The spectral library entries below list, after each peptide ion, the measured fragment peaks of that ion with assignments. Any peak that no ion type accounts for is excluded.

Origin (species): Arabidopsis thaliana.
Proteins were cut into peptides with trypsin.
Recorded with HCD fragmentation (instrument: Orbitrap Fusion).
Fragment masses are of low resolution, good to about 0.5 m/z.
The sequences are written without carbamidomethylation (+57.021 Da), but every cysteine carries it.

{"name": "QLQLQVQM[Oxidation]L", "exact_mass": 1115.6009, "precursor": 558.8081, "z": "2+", "peakList": [[214.13, 76, "a2"], [224.10, 47, "b2-H2O"], [242.03, 100, "b2"], [279.12, 70, "y2"], [370.12, 86, "b3"]]}
Certainty: 0.98

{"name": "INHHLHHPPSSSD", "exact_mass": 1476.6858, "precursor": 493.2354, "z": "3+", "peakList": [[133.93, 100, "y1"], [203.03, 21, "y2-H2O"], [221.02, 50, "y2"], [365.21, 24, "b3"], [502.13, 53, "b4"], [589.26, 44, "y6"], [615.40, 39, "b5"], [752.34, 33, "b6"], [889.44, 38, "b7"], [890.49, 19, "b7 iso1"]]}
Certainty: 0.98

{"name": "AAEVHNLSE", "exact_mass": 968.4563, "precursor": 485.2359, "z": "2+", "peakList": [[110.00, 88, "immonium H"], [115.13, 100, "a2"], [129.94, 27, "y1-H2O"], [142.96, 66, "b2"], [147.94, 98, "y1"], [235.04, 68, "y2"], [272.13, 26, "b3"], [348.07, 40, "y3"], [462.14, 34, "y4"], [508.25, 22, "b5"], [622.22, 57, "b6"], [735.20, 26, "b7"]]}
Certainty: 0.99

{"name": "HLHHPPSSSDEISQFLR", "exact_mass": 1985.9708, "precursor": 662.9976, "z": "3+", "peakList": [[174.94, 24, "y1"], [223.13, 42, "a2"], [251.03, 48, "b2"], [388.10, 35, "b3"], [435.12, 23, "y3"], [525.29, 40, "b4"], [548.16, 35, "b10++ or y9++"], [563.08, 22, "y4"], [591.20, 23, "y10++"], [612.49, 29, "b11++"], [650.29, 79, "y5"], [731.98, 100, "y13++"], [763.23, 25, "y6"], [892.20, 24, "y7"], [1007.42, 17, "y8"], [1268.52, 21, "y11"], [1269.55, 17, "y11 iso1"], [1365.57, 19, "y12"], [1462.57, 25, "y13"]]}
Certainty: 0.99